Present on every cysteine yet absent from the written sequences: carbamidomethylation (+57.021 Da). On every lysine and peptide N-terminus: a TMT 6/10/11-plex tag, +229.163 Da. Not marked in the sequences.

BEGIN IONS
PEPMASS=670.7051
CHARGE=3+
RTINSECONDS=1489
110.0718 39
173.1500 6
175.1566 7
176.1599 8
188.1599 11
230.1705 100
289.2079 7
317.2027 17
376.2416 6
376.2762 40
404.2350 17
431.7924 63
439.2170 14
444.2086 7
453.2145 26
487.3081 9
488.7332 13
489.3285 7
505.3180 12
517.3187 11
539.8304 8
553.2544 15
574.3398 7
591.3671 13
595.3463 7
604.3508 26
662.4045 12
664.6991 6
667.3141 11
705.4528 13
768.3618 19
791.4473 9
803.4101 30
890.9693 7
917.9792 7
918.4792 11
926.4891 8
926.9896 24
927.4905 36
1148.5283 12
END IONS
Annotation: 376.28: y1+ | 505.32: y2+ | 431.79: y3++ | 539.83: y5++ | 604.35: y6++ | 317.20: b1+ | 404.24: b2+ | 517.32: b3+ | 574.34: b4+ | 803.41: b6+ | 1148.53: b9+ | 487.31: y2-H2O+ | 595.35: y6-H2O++ | 289.21: a1+ | 376.24: a2+ | 489.33: a3+ | 664.70: precursor-H2O+++ | 230.17: whole tag
Proposed peptides:
* SSLGNDETDKEK: 99%
Calculated mass: 2009.0885 Da
Error: +2.4 ppm
Intensity explained: 55%
Bond coverage: 9 of 11
Protein match: Protein cordon-bleu (Cobl, Q5NBX1)
Protein positions: 234-245
Protein's organism: Mus musculus

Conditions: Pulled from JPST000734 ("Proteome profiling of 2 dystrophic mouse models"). The sample under study is from Mus musculus. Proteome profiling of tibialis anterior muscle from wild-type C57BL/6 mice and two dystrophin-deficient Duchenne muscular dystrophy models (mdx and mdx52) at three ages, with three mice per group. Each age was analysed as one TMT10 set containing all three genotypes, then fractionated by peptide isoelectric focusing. Recorded for this sample: strain: C57BL/6 background; material: tibialis anterior muscle; health: mixed: healthy and Duchenne muscular dystrophy models; multiplexed genotypes: wild type, mdx, mdx52 (3 mice each); fraction: IEF fraction 43. Enzyme used for proteolysis: trypsin. The spectra come from Q Exactive, and fragmentation was by HCD.